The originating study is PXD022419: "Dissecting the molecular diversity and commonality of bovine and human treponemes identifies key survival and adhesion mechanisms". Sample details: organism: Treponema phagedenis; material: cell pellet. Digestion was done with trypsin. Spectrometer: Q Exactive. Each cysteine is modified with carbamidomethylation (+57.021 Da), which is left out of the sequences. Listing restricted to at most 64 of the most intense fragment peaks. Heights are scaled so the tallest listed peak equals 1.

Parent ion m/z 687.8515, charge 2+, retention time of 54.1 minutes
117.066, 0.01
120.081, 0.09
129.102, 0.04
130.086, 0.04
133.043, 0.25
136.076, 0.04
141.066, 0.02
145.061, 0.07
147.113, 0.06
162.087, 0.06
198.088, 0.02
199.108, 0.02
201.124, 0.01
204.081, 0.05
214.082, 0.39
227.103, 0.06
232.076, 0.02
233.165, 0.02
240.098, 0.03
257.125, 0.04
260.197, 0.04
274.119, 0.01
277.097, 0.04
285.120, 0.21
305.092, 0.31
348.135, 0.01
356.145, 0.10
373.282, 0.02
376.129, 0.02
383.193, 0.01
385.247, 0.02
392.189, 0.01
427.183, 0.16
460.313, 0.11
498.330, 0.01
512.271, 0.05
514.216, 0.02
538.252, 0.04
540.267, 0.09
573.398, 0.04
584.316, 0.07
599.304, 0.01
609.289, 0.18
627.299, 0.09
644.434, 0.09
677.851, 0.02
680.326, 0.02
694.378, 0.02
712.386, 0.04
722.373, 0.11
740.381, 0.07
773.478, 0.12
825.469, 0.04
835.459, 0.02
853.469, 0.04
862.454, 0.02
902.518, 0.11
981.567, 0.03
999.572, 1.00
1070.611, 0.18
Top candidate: SGCAPEEALSLIK (prob. 99%)
Modifications: only the fixed ones | Theoretical neutral mass: 1373.6861 Da | Precursor mass error: +1.7 ppm | Bonds covered: 11 of 12 | Protein: Pyridoxal phosphate homeostasis protein (FUT82_16385, A0A0B7GYT0) | Precursor neutral mass: 1373.688 Da | Residues whose order the peaks leave open: S1-G2
Annotation:
- y9, 999.57
- b3, 305.09
- C(cam) immonium, 133.04
- y10, 1070.61
- APEE internal, 427.18
- y7, 773.48
- y4, 460.31
- y8, 902.52
- PEE internal, 356.15
- y6, 644.43
- PEEAL internal, 540.27
- PEEALS internal, 627.30
- b2, 145.06
- PE internal, 227.10
- y1, 147.11
- CA-CO internal, 204.08
- y2, 260.20
- y5, 573.40
- a3, 277.10
- y1-H2O, 129.10
- y1-NH3, 130.09
- y9-H2O, 981.57
- PE-CO internal, 199.11
- CA internal, 232.08
- y3, 373.28
- ALSL internal, 385.25
- b4, 376.13
- LS internal, 201.12
- a4, 348.14
- a2, 117.07